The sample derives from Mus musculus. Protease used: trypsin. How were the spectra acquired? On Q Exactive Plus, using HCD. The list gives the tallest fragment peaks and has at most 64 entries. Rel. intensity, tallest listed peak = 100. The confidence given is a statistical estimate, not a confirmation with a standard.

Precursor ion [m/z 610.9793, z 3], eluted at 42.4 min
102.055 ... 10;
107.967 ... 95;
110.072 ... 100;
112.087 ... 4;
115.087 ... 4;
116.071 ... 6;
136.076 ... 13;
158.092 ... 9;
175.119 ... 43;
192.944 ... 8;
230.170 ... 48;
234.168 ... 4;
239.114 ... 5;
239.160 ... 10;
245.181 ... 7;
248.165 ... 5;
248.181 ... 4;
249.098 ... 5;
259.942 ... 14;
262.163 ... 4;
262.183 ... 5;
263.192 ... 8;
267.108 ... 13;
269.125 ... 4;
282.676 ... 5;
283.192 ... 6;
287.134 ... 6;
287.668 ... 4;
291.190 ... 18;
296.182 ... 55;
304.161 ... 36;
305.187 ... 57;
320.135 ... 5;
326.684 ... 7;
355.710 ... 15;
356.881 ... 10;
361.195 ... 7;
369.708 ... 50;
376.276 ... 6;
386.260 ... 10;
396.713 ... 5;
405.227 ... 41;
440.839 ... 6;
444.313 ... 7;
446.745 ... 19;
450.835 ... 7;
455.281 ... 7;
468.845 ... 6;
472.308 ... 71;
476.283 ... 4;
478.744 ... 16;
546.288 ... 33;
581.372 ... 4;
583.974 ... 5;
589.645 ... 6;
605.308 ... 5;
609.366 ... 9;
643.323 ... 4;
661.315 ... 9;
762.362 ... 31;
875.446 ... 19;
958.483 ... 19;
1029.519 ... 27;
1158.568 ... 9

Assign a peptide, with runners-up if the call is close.
NK[TMT6plex]HEAM[Oxidation]ITDLEER
Certainty: 0.99

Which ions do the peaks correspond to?
175.119 [y1 +R] | 304.161 [y2 +E] | 546.288 [y4 +LE] | 661.315 [y5 +D] | 762.362 [y6 +T] | 875.446 [y7 +I] | 472.308 [b2 +NK[TMT6plex]] | 609.366 [b3 +H] | 305.187 [b3^2] | 369.708 [b4^2 +E] | 405.227 [b5^2 +A] | 478.744 [b6^2 +M[Oxidation]] | 643.323 [b9^2 +ITD] | 158.092 [y1-17] | 287.134 [y2-17] | 958.483 [y8-64] | 1029.519 [y9-64] | 1158.568 [y10-64] | 455.281 [b2-17] | 296.182 [b3-18^2] | 361.195 [b4-17^2] | 396.713 [b5-17^2] | 444.313 [a2] | 581.372 [a3] | 589.645 [precursor-64^3] | 605.308 [precursor-17^3] | 239.114 [int. HE-28] | 249.098 [int. HE-18] | 267.108 [int. HE] | 102.055 [Imm-E] | 110.072 [Imm-H] | 112.087 [Imm-R-17] | 230.170 [tag ion]

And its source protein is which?
Myosin-9 (Myh9, Q8VDD5), residues 1023 to 1035.